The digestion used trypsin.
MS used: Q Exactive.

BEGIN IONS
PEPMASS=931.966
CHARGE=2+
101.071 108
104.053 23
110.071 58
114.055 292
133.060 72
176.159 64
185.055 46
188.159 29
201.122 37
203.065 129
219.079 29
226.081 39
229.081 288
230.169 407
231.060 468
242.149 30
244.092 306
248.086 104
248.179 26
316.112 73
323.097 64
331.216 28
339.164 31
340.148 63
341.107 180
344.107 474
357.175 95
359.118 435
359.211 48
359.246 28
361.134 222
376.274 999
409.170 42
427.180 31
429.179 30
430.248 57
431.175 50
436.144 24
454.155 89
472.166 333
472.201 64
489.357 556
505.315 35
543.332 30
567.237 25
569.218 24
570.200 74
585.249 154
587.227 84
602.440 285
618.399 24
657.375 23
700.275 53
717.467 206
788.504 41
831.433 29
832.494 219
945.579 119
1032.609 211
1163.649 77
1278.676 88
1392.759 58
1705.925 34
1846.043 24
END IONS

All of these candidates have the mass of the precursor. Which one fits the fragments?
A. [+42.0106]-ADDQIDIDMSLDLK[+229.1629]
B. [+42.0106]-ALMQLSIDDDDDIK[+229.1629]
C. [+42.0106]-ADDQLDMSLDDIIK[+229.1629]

C: [+42.0106]-ADDQLDMSLDDIIK[+229.1629]. b and y ions matched: 11 for A, 3 for B and 15 for C.

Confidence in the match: very strong
Annotated peaks: imm(Q) at 101.071 | imm(M) at 104.053 | b1 at 114.055 | internal SL at 201.122 | internal DD-CO at 203.065 | internal MS at 219.079 | b2 at 229.081 | intact tag at 230.169 | internal DD at 231.060 | internal QL at 242.149 | internal DQ at 244.092 | a3 at 316.112 | b3 at 344.107 | internal DQL at 357.175 | internal DDQ at 359.118 | y1-NH3 at 359.246 | y1 at 376.274 | internal SLDD at 431.175 | b4-H2O at 454.155 | b4 at 472.166 | internal DDQL at 472.201 | y2 at 489.357 | b5-H2O at 567.237 | b5 at 585.249 | y3 at 602.440 | b6 at 700.275 | y4 at 717.467 | y5 at 832.494 | y6 at 945.579 | y7 at 1032.609 | y8 at 1163.649 | y9 at 1278.676